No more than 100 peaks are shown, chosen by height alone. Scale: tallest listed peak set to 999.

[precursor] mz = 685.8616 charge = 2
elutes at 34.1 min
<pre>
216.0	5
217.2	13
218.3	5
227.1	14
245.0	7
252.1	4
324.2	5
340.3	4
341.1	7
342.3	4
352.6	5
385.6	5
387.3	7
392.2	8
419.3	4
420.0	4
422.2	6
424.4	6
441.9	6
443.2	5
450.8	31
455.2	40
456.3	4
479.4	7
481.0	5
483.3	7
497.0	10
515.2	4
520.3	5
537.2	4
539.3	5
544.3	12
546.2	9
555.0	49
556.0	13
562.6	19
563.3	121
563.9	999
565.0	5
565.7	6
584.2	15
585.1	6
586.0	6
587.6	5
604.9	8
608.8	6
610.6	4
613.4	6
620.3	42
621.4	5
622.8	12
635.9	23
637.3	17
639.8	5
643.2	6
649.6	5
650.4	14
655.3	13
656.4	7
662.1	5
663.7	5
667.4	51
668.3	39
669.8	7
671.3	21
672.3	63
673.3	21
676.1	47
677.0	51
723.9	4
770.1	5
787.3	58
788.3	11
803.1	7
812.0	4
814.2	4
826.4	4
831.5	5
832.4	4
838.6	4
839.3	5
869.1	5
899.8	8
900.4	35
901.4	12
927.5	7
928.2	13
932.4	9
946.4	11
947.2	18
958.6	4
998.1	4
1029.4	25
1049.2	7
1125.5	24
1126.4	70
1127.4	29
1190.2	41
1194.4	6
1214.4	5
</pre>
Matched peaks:
| m/z | ion |
|---|---|
| 672.3 | y_5 |
| 787.3 | y_6 |
| 900.4 | y_7 |
| 450.8 | y_7 2+ |
| 1029.4 | y_8 |
| 1126.4 | y_9 |
| 563.9 | y_9 2+ |
| 620.3 | y_10 2+ |
| 671.3 | a_6 |
| 677.0 | prec-H2O 2+ |
| 673.3 | y_5 isotope |
| 788.3 | y_6 isotope |
| 901.4 | y_7 isotope |
| 1127.4 | y_9 isotope |
Candidates, best first: {"MLPEIDQNK(+6.02)DR(+6.02)": "secure"}
Modified residues: a heavy SILAC label on K9 and a heavy SILAC label on R11 | Backbone bonds with an ion: 6 of 10 | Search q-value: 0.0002 | From protein: Eukaryotic translation initiation factor 4 gamma 2 (Eif4g2, Q62448) | Taxon: Mus musculus | Precursor neutral mass: 1369.709 Da

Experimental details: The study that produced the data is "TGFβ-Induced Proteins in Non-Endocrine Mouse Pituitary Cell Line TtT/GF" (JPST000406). The sample comes from Mus musculus. The study asks which proteins are induced by TGFβ in the mouse pituitary cell line TtT/GF, which has folliculostellate and pericyte-like properties. SILAC was used: vehicle-treated cells in light medium were mixed with heavy-labelled cells treated with TGFβ or with the TGFβ receptor I inhibitor SB431542, in three experiments, with fractionated samples measured twice. Sample details: strain: TtT/GF; material: cultured cells; silac mix: vehicle (light) and SB431542 TGFβ receptor I inhibitor (heavy); fraction: fraction 4. Protease used: trypsin. The instrument used was LTQ Orbitrap. Expect fragment mass errors of up to 0.5 m/z.